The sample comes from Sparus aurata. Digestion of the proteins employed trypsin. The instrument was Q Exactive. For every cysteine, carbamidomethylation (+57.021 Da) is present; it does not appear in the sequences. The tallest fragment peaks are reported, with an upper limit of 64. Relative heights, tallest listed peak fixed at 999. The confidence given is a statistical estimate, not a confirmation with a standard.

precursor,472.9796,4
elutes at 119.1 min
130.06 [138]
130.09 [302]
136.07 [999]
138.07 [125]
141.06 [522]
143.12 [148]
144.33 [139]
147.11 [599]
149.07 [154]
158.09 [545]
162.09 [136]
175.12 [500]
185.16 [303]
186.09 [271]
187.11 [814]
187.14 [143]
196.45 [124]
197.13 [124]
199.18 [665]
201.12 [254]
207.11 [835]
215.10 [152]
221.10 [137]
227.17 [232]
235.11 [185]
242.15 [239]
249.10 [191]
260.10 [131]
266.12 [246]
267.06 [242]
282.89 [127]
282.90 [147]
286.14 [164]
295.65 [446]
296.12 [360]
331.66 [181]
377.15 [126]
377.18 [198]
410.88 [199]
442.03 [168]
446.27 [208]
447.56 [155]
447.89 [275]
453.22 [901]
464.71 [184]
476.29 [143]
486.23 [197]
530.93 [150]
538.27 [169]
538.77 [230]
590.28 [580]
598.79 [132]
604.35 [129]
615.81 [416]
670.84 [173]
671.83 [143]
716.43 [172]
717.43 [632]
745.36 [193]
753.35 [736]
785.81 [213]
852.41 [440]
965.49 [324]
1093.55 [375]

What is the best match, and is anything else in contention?
NADVMQHQLVYHFMR
Probability: 99%

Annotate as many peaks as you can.
Y immonium 136.07 | a2 158.09 | y1 175.12 | b2 186.09 | ADV internal 286.14 | y4++ 295.65 | y5++ 377.18 | y9+++ 410.88 | y3 453.22 | y8-NH3++ 538.77 | y4 590.28 | y9++ 615.81 | y11++ 745.36 | y5 753.35 | y6 852.41 | y7 965.49 | y8 1093.55

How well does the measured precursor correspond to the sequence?
Calculated m/z 472.9791 implies an error of +1.1 ppm.

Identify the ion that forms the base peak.
m/z 136.07: Y immonium, the immonium ion of tyrosine.

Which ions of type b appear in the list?
b2.